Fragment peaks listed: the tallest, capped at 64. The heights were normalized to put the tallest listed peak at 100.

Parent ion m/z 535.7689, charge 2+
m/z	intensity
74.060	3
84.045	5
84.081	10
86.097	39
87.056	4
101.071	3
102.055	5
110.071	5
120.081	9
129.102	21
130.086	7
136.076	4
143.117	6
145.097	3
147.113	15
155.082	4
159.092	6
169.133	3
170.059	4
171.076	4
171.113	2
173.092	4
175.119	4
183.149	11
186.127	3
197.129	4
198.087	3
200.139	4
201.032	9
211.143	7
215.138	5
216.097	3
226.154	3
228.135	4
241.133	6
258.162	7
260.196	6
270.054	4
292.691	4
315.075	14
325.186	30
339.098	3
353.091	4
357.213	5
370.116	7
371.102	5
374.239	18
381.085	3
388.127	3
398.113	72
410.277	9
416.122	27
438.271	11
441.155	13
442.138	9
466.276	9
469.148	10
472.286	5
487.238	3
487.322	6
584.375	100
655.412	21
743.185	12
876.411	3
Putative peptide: C(pyrocam)GNTAPINIK
Match confidence: moderate
Lower-ranked matches: n/a
Assignments: 147.113 is y1, 260.196 is y2, 374.239 is y3, 487.322 is y4, 584.375 is y5, 292.691 is y5^2+, 655.412 is y6, 201.032 is b2, 315.075 is b3, 416.122 is b4, 129.102 is y1-18, 130.086 is y1-17, 357.213 is y3-17, 398.113 is b4-18, 469.148 is b5-18, 388.127 is a4, 145.097 is internal TA-28, 155.082 is internal TA-18, 173.092 is internal TA, 183.149 is internal PI-28, 198.087 is internal NT-18, 200.139 is internal IN-28, 211.143 is internal PI, 216.097 is internal NT, 228.135 is internal IN, 325.186 is internal PIN, 438.271 is internal PINI, 74.060 is T immonium, 84.081 is K-17 immonium, 86.097 is L/I immonium, 87.056 is N immonium

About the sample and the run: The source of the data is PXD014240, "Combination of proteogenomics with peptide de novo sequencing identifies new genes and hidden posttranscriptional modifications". The analysed material came from Sordaria macrospora. Digested with trypsin.